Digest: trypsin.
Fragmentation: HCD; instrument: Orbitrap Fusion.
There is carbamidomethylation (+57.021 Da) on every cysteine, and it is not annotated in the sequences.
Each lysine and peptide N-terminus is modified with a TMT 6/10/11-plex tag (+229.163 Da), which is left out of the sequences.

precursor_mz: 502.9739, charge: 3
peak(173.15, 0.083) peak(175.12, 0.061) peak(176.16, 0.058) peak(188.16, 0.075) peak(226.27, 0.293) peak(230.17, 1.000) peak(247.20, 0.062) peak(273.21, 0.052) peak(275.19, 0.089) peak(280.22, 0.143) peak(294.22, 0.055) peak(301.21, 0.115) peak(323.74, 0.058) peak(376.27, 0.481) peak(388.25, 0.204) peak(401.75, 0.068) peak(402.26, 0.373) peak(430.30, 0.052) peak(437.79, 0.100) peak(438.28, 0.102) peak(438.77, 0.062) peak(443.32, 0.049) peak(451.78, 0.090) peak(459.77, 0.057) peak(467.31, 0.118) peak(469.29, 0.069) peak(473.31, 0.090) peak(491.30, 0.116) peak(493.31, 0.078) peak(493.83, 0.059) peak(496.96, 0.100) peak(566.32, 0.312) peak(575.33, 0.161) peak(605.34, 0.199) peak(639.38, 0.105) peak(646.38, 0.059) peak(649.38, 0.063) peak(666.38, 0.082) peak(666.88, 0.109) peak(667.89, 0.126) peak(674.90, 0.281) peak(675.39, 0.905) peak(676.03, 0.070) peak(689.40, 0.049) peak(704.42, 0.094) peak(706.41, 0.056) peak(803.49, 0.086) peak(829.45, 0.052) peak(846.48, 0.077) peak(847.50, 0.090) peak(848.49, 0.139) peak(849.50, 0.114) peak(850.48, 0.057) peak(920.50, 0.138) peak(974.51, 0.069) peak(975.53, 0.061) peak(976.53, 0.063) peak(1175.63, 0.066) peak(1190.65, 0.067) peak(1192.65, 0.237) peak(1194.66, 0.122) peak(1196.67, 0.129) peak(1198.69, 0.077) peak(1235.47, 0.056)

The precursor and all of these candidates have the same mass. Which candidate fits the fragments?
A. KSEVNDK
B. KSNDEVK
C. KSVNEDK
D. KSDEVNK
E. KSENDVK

Option: A; peptide: KSEVNDK.

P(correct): 0.98
Assigned peaks: tag ion 230.17; y1+ 376.27; b3++ 402.26; b6++ 566.32; y3+ 605.34; y6+ 920.50; y2+ 491.30; prec-H2O+++ 496.96; y4+ 704.42; b4++ 451.78; b3+ 803.49; b1++ 294.22